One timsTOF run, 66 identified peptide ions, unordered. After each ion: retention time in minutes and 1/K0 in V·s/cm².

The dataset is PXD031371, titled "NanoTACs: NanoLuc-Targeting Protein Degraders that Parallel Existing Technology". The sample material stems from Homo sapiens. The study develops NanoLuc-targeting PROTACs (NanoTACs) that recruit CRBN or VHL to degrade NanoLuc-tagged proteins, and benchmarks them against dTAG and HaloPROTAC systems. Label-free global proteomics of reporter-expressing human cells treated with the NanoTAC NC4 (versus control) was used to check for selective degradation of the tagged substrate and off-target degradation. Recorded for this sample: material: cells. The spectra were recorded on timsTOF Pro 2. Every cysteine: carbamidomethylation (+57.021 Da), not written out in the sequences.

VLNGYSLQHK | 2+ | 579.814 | 40.7 min | 0.908
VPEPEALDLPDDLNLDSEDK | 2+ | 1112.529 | 97.8 min | 1.187
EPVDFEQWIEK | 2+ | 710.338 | 93.4 min | 0.959
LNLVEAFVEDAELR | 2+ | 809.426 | 111.1 min | 1.050
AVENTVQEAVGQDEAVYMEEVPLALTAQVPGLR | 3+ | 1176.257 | 113.1 min | 1.110
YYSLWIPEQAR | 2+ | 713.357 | 88.8 min | 0.964
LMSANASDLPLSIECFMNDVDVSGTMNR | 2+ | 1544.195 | 113.8 min | 1.433
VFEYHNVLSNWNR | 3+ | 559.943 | 79.2 min | 0.796
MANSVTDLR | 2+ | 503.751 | 45.4 min | 0.818
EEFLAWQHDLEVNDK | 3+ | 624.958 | 86.3 min | 0.821
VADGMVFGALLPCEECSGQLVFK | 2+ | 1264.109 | 107.8 min | 1.277
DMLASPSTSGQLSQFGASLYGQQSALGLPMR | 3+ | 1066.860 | 107.4 min | 1.211
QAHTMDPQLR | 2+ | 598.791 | 35.1 min | 0.882
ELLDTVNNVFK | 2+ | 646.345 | 90.6 min | 0.928
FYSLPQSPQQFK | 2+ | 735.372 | 76.7 min | 0.977
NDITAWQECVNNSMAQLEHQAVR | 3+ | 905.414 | 102.5 min | 1.017
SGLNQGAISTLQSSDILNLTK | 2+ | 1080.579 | 97.4 min | 1.217
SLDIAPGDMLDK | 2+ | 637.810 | 81.5 min | 0.915
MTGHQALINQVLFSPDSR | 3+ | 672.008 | 82.7 min | 0.839
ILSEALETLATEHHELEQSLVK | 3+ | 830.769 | 97.3 min | 0.999
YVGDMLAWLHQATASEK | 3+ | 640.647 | 99.2 min | 0.858
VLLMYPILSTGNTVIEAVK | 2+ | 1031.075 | 110.2 min | 1.279
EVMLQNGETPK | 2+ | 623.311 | 44.5 min | 0.911
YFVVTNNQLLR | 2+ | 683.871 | 79.9 min | 0.950
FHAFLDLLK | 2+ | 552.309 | 91.5 min | 0.875
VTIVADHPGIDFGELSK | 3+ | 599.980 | 84.7 min | 0.801
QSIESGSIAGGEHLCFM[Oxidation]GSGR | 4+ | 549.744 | 66.9 min | 0.814
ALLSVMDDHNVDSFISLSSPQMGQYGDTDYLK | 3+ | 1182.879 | 107.4 min | 1.128
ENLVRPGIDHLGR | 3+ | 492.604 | 51.5 min | 0.744
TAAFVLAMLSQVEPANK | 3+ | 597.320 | 107.3 min | 0.908
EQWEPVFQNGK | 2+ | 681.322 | 66.8 min | 0.926
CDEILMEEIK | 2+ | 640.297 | 76.6 min | 0.930
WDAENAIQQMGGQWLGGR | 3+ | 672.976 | 104.2 min | 0.902
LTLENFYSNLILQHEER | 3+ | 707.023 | 100.1 min | 0.929
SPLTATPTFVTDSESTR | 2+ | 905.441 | 75.5 min | 1.087
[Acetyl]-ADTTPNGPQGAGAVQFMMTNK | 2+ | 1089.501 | 91.2 min | 1.181
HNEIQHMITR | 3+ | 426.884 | 38.8 min | 0.742
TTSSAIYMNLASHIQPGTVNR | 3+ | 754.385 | 84.4 min | 0.970
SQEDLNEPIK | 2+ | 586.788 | 44.3 min | 0.868
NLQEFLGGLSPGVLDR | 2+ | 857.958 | 104.3 min | 1.088
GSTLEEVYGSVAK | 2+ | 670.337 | 73.1 min | 0.928
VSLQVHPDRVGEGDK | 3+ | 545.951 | 44.2 min | 0.793
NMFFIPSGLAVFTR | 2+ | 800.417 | 110.7 min | 1.026
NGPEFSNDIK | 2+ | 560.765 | 47.6 min | 0.851
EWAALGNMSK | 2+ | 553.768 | 64.4 min | 0.838
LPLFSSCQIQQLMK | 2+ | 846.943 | 100.3 min | 1.074
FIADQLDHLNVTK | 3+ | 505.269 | 76.1 min | 0.749
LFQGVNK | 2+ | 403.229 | 69.0 min | 0.732
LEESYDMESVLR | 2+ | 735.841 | 80.4 min | 0.983
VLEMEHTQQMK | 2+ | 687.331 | 40.8 min | 0.977
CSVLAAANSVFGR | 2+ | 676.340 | 86.3 min | 0.954
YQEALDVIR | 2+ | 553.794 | 63.8 min | 0.859
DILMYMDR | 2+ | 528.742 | 83.3 min | 0.845
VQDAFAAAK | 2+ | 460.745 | 39.1 min | 0.777
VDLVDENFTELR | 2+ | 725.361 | 89.0 min | 0.974
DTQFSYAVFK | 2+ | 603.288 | 80.8 min | 0.883
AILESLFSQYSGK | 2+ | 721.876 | 96.9 min | 0.981
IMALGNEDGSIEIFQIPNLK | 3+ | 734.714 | 108.1 min | 0.980
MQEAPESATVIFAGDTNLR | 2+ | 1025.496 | 88.0 min | 1.201
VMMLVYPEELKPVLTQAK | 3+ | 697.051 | 96.9 min | 0.957
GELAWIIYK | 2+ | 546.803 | 90.4 min | 0.863
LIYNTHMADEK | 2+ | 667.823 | 45.3 min | 0.934
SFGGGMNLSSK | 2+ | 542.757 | 50.5 min | 0.834
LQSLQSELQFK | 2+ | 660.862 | 77.0 min | 0.951
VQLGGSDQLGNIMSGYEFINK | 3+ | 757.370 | 101.6 min | 0.974
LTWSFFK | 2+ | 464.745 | 92.4 min | 0.780